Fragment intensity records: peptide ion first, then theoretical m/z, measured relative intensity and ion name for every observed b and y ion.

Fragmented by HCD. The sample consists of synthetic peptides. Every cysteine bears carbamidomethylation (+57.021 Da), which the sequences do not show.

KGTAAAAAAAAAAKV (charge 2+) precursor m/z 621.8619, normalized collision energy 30
186.124,0.05 = b2;246.181,0.72 = y2;287.171,0.07 = b3;317.218,0.26 = y3
357.201,0.10 = b9²⁺;358.208,0.09 = b4;388.255,0.14 = y4;392.719,0.41 = b10²⁺
428.238,0.65 = b11²⁺;429.246,0.16 = b5;459.293,0.12 = y5;463.756,0.29 = b12²⁺
500.283,0.16 = b6;530.330,0.07 = y6;571.320,0.14 = b7;601.367,0.07 = y7
642.357,0.17 = b8;672.404,0.10 = y8;713.394,0.22 = b9;743.441,0.17 = y9
784.431,0.40 = b10;814.478,0.19 = y10;855.468,0.45 = b11;885.515,0.19 = y11
926.505,0.59 = b12;956.552,0.09 = y12;997.543,1.00 = b13;1057.600,0.03 = y13
1114.621,0.21 = y14

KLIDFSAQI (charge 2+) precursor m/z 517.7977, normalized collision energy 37
132.102,1.00 = y1;242.186,0.11 = b2;260.160,0.14 = y2;352.703,0.04 = b6²⁺
355.270,0.44 = b3;470.297,0.56 = b4;617.366,0.43 = b5;704.398,0.57 = b6
775.435,0.46 = b7;903.493,0.12 = b8

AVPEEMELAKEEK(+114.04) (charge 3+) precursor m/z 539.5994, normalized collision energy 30
171.113,0.43 = b2;261.156,0.22 = y1;390.198,0.07 = y2;519.241,0.07 = y3
546.274,0.03 = y8²⁺;647.336,0.25 = y4;675.316,0.05 = y10²⁺;718.373,0.33 = y5
723.843,1.00 = y11²⁺;831.457,0.23 = y6;960.500,0.17 = y7;1091.540,0.14 = y8
1220.583,0.16 = y9;1349.625,0.04 = y10

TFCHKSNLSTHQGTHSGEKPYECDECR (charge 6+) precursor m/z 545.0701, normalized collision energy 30
175.119,0.19 = y1;249.123,0.31 = b2;335.150,0.85 = y2;337.658,0.03 = b5²⁺
370.129,0.17 = y5²⁺;381.174,0.03 = b6²⁺;409.154,0.03 = b3;438.540,0.05 = b11³⁺
464.192,0.83 = y3;481.226,0.11 = b12³⁺;494.737,0.05 = b8²⁺;500.233,0.03 = b13³⁺
533.916,0.05 = b14³⁺;538.253,0.19 = b9²⁺;556.224,0.21 = y13³⁺;564.708,0.35 = y8²⁺
579.219,0.92 = y4;579.602,0.04 = b15³⁺;588.777,0.08 = b10²⁺;608.914,0.19 = y15³⁺
628.755,0.15 = y9²⁺;651.600,0.11 = y16³⁺;657.306,0.16 = b11²⁺;670.634,0.20 = b18³⁺
693.277,0.08 = y10²⁺;697.287,0.35 = y17³⁺;721.787,0.28 = y11²⁺;730.969,0.20 = y18³⁺
739.250,1.00 = y5;759.980,0.28 = y19³⁺;765.303,0.59 = y12²⁺;800.370,0.04 = b14²⁺
833.833,0.05 = y13²⁺;868.292,0.40 = y6;912.867,0.11 = y15²⁺;976.897,0.08 = y16²⁺
1031.356,0.12 = y7;1128.408,0.52 = y8

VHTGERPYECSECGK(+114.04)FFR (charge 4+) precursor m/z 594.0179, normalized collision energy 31
175.119,0.23 = y1;235.132,0.02 = y3²⁺;237.135,1.00 = b2;322.187,0.31 = y2
338.182,0.13 = b3;340.677,0.02 = b6²⁺;356.200,0.14 = y4²⁺;384.711,0.11 = y5²⁺
464.727,0.18 = y6²⁺;469.256,0.83 = y3;470.735,0.05 = b8²⁺;529.248,0.03 = y7²⁺
535.257,0.13 = b9²⁺;565.241,0.07 = y12³⁺;615.272,0.18 = b10²⁺;635.605,0.03 = b15³⁺
658.788,0.15 = b11²⁺;660.289,0.06 = y14³⁺;679.297,0.08 = y15³⁺;711.394,0.26 = y4
712.979,0.31 = y16³⁺;723.309,0.26 = b12²⁺;733.651,0.03 = b17³⁺;758.665,0.09 = y17³⁺
768.415,0.59 = y5;831.835,0.15 = b14²⁺;928.446,0.42 = y6;989.930,0.03 = y14²⁺
1018.441,0.04 = y15²⁺;1057.488,0.09 = y7;1144.520,0.05 = y8;1445.611,0.02 = b12

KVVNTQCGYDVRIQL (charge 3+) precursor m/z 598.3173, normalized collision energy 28
132.102,0.23 = y1;228.171,0.09 = b2;260.160,0.14 = y2;327.239,0.23 = b3
335.698,0.17 = b6²⁺;415.713,0.09 = b7²⁺;441.282,0.09 = b4;529.346,0.29 = y4
542.330,0.11 = b5;562.282,0.16 = y9²⁺;583.269,0.09 = b10²⁺;628.414,0.41 = y5
670.388,0.30 = b6;710.854,0.18 = b12²⁺;743.441,1.00 = y6;767.396,0.38 = b13²⁺
783.391,0.09 = y13²⁺;830.419,0.10 = b7;831.425,0.30 = b14²⁺;887.440,0.30 = b8
906.504,0.24 = y7;963.526,0.53 = y8;1123.556,0.28 = y9

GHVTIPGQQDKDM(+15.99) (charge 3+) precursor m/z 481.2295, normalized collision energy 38
166.053,0.16 = y1;195.088,1.00 = b2;281.080,0.21 = y2;294.156,0.62 = b3
303.174,0.02 = b6²⁺;395.204,0.64 = b4;409.175,0.22 = y3;467.700,0.07 = y8²⁺
508.288,0.34 = b5;524.202,0.29 = y4;652.261,0.08 = y5;662.362,0.02 = b7
837.341,0.06 = y7

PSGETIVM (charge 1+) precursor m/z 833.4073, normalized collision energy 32
185.092,0.17 = b2;242.114,0.15 = b3;371.156,1.00 = b4;472.204,0.64 = b5
585.288,0.46 = b6;684.356,0.22 = b7

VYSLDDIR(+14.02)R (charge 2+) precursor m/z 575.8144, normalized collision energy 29
175.119,0.65 = y1;263.139,0.47 = b2;287.177,1.00 = y4²⁺;344.690,0.03 = y5²⁺
350.171,0.25 = b3;401.233,0.13 = y6²⁺;444.749,0.59 = y7²⁺;458.320,0.54 = y3
526.280,0.77 = y8²⁺;573.347,0.34 = y4;578.282,0.12 = b5;688.374,0.17 = y5
693.309,0.17 = b6;801.458,0.04 = y6;888.490,0.37 = y7;976.510,0.36 = b8

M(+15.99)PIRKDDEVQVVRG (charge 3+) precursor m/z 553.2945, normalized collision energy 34
232.140,0.07 = y2;245.095,0.02 = b2;279.672,0.01 = y5²⁺;329.206,0.03 = y6²⁺
331.209,0.21 = y3;358.180,0.03 = b3;379.205,0.05 = b6²⁺;430.277,0.44 = y4
436.718,0.11 = b7²⁺;501.240,0.10 = b8²⁺;550.774,0.06 = b9²⁺;558.336,1.00 = y5
572.801,0.01 = y10²⁺;614.803,0.02 = b10²⁺;650.852,0.09 = y11²⁺;657.404,0.24 = y6
707.394,0.12 = y12²⁺;755.920,0.41 = y13²⁺;757.403,0.04 = b6;786.447,0.15 = y7
872.429,0.03 = b7;901.474,0.09 = y8;1001.472,0.04 = b8;1016.501,0.02 = y9
1100.541,0.02 = b9;1144.596,0.01 = y10